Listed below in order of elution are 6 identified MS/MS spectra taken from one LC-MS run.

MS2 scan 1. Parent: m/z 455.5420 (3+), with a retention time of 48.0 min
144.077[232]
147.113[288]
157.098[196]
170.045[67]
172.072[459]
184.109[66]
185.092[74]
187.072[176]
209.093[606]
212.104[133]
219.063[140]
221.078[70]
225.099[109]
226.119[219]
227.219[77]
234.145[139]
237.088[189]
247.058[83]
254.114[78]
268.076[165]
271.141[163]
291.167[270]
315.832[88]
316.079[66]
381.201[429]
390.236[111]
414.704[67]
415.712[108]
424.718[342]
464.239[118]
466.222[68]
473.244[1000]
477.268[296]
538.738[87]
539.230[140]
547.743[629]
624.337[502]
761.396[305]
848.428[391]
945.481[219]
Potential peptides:
- NGVC[+45.9877]PSHFSVGSK (fairly high, 90%)
Protein: Small ribosomal subunit protein eS19 (rps19, A0A0R4IJ49) | Location: 92-104 | Species: Danio rerio | Observed mass: 1363.604 Da
Peak annotations:
144.077[232] "a2"
147.113[288] "y1"
157.098[196] "internal-GV"
170.045[67] "?"
172.072[459] "b2"
184.109[66] "?"
185.092[74] "internal-PS"
187.072[176] "?"
209.093[606] "?"
212.104[133] "?"
219.063[140] "internal-C[+45.9877]P-CO"
221.078[70] "?"
225.099[109] "internal-SH"
226.119[219] "?"
227.219[77] "?"
234.145[139] "y2"
237.088[189] "?"
247.058[83] "internal-C[+45.9877]P"
254.114[78] "b3-NH3"
268.076[165] "?"
271.141[163] "b3"
291.167[270] "y3"
315.832[88] "?"
316.079[66] "?"
381.201[429] "y7++"
390.236[111] "y4"
414.704[67] "?"
415.712[108] "y8-H2O++"
424.718[342] "y8++"
464.239[118] "y9-H2O++"
466.222[68] "?"
473.244[1000] "y9++"
477.268[296] "y5"
538.738[87] "y10-H2O++"
539.230[140] "y10-NH3++"
547.743[629] "y10++"
624.337[502] "y6"
761.396[305] "y7"
848.428[391] "y8"
945.481[219] "y9"

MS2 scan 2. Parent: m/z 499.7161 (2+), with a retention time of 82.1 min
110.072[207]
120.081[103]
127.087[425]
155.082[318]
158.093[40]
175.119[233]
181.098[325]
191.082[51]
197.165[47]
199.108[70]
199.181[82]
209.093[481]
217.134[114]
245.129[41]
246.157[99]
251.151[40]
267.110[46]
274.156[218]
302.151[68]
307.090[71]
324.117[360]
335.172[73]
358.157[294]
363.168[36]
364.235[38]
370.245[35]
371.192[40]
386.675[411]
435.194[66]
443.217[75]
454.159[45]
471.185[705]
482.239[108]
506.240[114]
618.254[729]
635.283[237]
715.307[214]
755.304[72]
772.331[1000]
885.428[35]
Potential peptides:
- EPGPFFC[+45.9877]R (fairly high, 90%)
Observed mass: 997.418 Da
Peak annotations:
110.072[207] "?"
120.081[103] "immonium F"
127.087[425] "internal-PG-CO"
155.082[318] "internal-PG"
158.093[40] "y1-NH3"
175.119[233] "y1"
181.098[325] "?"
191.082[51] "?"
197.165[47] "?"
199.108[70] "a2"
199.181[82] "?"
209.093[481] "b2-H2O"
217.134[114] "internal-PF-CO"
245.129[41] "internal-PF"
246.157[99] "?"
251.151[40] "?"
267.110[46] "?"
274.156[218] "?"
302.151[68] "internal-GPF"
307.090[71] "y2-NH3"
324.117[360] "y2"
335.172[73] "?"
358.157[294] "y5++"
363.168[36] "b4-H2O"
364.235[38] "?"
370.245[35] "?"
371.192[40] "?"
386.675[411] "?"
435.194[66] "y7++"
443.217[75] "?"
454.159[45] "y3-NH3"
471.185[705] "y3"
482.239[108] "?"
506.240[114] "?"
618.254[729] "y4"
635.283[237] "?"
715.307[214] "y5"
755.304[72] "y6-NH3"
772.331[1000] "y6"
885.428[35] "?"

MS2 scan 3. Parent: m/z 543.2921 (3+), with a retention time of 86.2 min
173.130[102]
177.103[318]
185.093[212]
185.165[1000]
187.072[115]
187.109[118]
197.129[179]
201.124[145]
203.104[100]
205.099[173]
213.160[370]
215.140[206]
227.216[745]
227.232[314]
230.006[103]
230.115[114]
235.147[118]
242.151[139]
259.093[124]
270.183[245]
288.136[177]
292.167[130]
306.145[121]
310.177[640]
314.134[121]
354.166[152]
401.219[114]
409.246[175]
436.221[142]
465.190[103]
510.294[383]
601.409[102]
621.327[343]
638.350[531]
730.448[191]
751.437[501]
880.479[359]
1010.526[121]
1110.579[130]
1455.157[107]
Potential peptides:
- VIGFTTEEIQTVYK (high, 99%)
Modifications: none | Monoisotopic mass: 1626.8505 Da | Intensity explained: 68% | Protein: Unconventional myosin-Id (myo1d, E7F9L8) | Location: 256-269 | Species: Danio rerio | Observed mass: 1626.854 Da
Peak annotations:
173.130[102] "internal-TV-CO"
177.103[318] "internal-GF-CO"
185.093[212] "internal-TT-H2O"
185.165[1000] "a2"
187.072[115] "?"
187.109[118] "?"
197.129[179] "?"
201.124[145] "internal-TV"
203.104[100] "internal-TT"
205.099[173] "internal-GF"
213.160[370] "b2"
215.140[206] "?"
227.216[745] "?"
227.232[314] "?"
230.006[103] "?"
230.115[114] "internal-QT"
235.147[118] "?"
242.151[139] "internal-IQ"
259.093[124] "internal-EE"
270.183[245] "b3"
288.136[177] "internal-GFT-H2O"
292.167[130] "y2-H2O"
306.145[121] "internal-GFT"
310.177[640] "y2"
314.134[121] "?"
354.166[152] "?"
401.219[114] "?"
409.246[175] "y3"
436.221[142] "?"
465.190[103] "?"
510.294[383] "y4"
601.409[102] "?"
621.327[343] "y5-NH3"
638.350[531] "y5"
730.448[191] "?"
751.437[501] "y6"
880.479[359] "y7"
1010.526[121] "?"
1110.579[130] "y9"
1455.157[107] "?"

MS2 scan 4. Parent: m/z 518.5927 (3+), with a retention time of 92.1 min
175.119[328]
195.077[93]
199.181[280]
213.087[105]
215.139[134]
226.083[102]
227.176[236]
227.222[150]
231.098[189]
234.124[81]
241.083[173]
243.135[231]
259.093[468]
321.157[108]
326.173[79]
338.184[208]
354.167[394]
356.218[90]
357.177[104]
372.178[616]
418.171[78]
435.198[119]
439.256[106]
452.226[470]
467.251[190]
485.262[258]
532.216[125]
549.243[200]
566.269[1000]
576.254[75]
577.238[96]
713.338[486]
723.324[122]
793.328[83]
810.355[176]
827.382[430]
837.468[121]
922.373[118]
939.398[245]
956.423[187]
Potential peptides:
- EELLLENFNNYR (high, 99%)
Modifications: none | Monoisotopic mass: 1552.7522 Da | Intensity explained: 83% | Protein: Myosin-11a isoform X1 (myh11a, A0A8M9QFE6) | Location: 304-315 | Species: Danio rerio | Observed mass: 1552.756 Da
Peak annotations:
175.119[328] "y1"
195.077[93] "?"
199.181[280] "internal-LL-CO"
213.087[105] "?"
215.139[134] "internal-EL-CO"
226.083[102] "?"
227.176[236] "internal-LL"
227.222[150] "?"
231.098[189] "a2"
234.124[81] "?"
241.083[173] "b2-H2O"
243.135[231] "internal-EL"
259.093[468] "b2"
321.157[108] "y2-NH3"
326.173[79] "?"
338.184[208] "y2"
354.167[394] "b3-H2O"
356.218[90] "internal-ELL"
357.177[104] "y5++"
372.178[616] "b3"
418.171[78] "?"
435.198[119] "y3-NH3"
439.256[106] "?"
452.226[470] "y3"
467.251[190] "b4-H2O"
485.262[258] "b4"
532.216[125] "?"
549.243[200] "y4-NH3"
566.269[1000] "y4"
576.254[75] "?"
577.238[96] "?"
713.338[486] "y5"
723.324[122] "?"
793.328[83] "?"
810.355[176] "y6-NH3"
827.382[430] "y6"
837.468[121] "?"
922.373[118] "?"
939.398[245] "y7-NH3"
956.423[187] "y7"

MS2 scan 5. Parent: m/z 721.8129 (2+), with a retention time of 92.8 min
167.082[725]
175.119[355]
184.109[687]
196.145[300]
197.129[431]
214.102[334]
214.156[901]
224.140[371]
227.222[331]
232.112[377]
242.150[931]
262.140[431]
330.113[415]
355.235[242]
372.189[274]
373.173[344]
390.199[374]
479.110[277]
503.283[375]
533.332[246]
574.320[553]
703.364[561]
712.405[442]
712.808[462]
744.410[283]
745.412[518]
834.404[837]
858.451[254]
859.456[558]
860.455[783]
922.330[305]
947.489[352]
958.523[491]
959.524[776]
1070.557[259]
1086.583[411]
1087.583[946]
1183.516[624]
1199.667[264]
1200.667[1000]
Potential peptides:
- QMSC[+45.9877]LMEALQDK (fairly high, 90%)
Protein: Golgi apparatus protein 1 (glg1a, A0A8M1PU45) | Location: 1059-1070 | Species: Danio rerio | Observed mass: 1441.611 Da
Peak annotations:
167.082[725] "?"
175.119[355] "?"
184.109[687] "?"
196.145[300] "?"
197.129[431] "?"
214.102[334] "?"
214.156[901] "?"
224.140[371] "?"
227.222[331] "?"
232.112[377] "a2"
242.150[931] "?"
262.140[431] "y2"
330.113[415] "b3-NH3"
355.235[242] "?"
372.189[274] "y3-H2O"
373.173[344] "y3-NH3"
390.199[374] "y3"
479.110[277] "b4-NH3"
503.283[375] "y4"
533.332[246] "?"
574.320[553] "y5"
703.364[561] "y6"
712.405[442] "?"
712.808[462] "precursor-H2O++"
744.410[283] "?"
745.412[518] "?"
834.404[837] "y7"
858.451[254] "?"
859.456[558] "?"
860.455[783] "?"
922.330[305] "b8-H2O"
947.489[352] "y8"
958.523[491] "?"
959.524[776] "?"
1070.557[259] "?"
1086.583[411] "?"
1087.583[946] "?"
1183.516[624] "y10"
1199.667[264] "?"
1200.667[1000] "?"

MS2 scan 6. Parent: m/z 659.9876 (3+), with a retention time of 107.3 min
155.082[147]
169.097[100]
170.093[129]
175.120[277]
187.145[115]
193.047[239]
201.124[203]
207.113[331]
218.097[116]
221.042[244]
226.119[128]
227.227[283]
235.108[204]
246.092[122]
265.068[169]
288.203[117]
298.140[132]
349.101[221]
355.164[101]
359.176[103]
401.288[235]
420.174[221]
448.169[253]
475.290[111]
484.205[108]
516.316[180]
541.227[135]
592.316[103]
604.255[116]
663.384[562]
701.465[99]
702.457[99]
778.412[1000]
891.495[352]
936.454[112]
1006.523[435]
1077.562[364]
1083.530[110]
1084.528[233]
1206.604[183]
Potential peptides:
- C[+45.9877]AAGVVGPAEADIDFDIIR (fairly high, 90%)
Protein: Filamin-A isoform X1 (flna, A0A8M3AYA1) | Location: 814-832 | Species: Danio rerio | Observed mass: 1976.941 Da
Peak annotations:
155.082[147] "internal-GP"
169.097[100] "internal-PA"
170.093[129] "?"
175.120[277] "y1"
187.145[115] "?"
193.047[239] "a2"
201.124[203] "?"
207.113[331] "?"
218.097[116] "?"
221.042[244] "b2"
226.119[128] "internal-GPA"
227.227[283] "?"
235.108[204] "?"
246.092[122] "?"
265.068[169] "?"
288.203[117] "y2"
298.140[132] "internal-PAE"
349.101[221] "b4"
355.164[101] "internal-GPAE"
359.176[103] "?"
401.288[235] "y3"
420.174[221] "a5"
448.169[253] "b5"
475.290[111] "?"
484.205[108] "internal-PAEAD"
516.316[180] "y4"
541.227[135] "?"
592.316[103] "?"
604.255[116] "b7"
663.384[562] "y5"
701.465[99] "?"
702.457[99] "?"
778.412[1000] "y6"
891.495[352] "y7"
936.454[112] "?"
1006.523[435] "y8"
1077.562[364] "y9"
1083.530[110] "?"
1084.528[233] "?"
1206.604[183] "y10"

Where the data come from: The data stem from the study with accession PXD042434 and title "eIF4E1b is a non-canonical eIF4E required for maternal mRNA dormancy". Taxonomy: Danio rerio. The study asks how the germline-specific cap-binding protein eIF4E1b stores and represses maternal mRNAs in zebrafish. Interaction partners were identified by anti-GFP immunoprecipitation with mass spectrometry from oocytes and embryos expressing GFP-tagged eIF4E1b or eIF4E1c, with wild-type lysates as bead controls. TMT proteomics of embryo stages and proteomics of mutant gonads were also performed. Protease: trypsin. Fragmented by HCD.